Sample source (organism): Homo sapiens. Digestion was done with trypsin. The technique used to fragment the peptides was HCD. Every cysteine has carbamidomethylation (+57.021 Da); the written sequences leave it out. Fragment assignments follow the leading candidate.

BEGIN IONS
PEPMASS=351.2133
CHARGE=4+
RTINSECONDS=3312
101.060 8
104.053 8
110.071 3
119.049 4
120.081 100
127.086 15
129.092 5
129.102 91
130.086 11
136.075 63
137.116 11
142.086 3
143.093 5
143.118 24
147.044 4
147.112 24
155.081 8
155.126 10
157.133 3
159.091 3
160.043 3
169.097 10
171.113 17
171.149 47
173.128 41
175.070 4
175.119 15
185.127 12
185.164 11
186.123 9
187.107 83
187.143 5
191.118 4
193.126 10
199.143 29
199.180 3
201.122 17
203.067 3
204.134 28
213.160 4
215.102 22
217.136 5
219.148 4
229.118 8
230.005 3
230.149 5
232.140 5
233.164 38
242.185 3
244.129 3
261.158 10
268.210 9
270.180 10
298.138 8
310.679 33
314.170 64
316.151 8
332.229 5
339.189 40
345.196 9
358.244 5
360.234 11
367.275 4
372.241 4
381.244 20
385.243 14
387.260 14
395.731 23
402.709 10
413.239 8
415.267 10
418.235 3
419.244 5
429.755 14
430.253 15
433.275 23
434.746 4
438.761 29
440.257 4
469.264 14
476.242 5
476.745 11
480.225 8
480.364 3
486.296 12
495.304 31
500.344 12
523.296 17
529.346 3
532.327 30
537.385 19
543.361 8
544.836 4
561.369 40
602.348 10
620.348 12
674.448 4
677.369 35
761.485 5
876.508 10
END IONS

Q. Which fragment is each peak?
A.
147.112  y_1
204.134  y_2
332.229  y_3
433.275  y_4
561.369  y_5
674.448  y_6
761.485  y_7
381.244  y_7 2+
876.508  y_8
438.761  y_8 2+
495.304  y_9 2+
544.836  y_10 2+
602.348  y_11 2+
199.143  b_2
314.170  b_3
413.239  b_4
419.244  b_12 3+
129.102  y_1-H2O
130.086  y_1-NH3
186.123  y_2-H2O
187.107  y_2-NH3
415.267  y_4-H2O
543.361  y_5-H2O
372.241  y_7-H2O 2+
429.755  y_8-H2O 2+
486.296  y_9-H2O 2+
171.149  a_2
385.243  a_4
298.138  internal LDS-H2O
316.151  internal LDS
358.244  internal KTK
430.253  y_8-H2O 2+ iso1

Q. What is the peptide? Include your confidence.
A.
1. VVDVLDSIKTKGK 99%

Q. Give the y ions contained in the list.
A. y1, y2, y3, y4, y5, y6, y7, y8, y9, y10 and y11.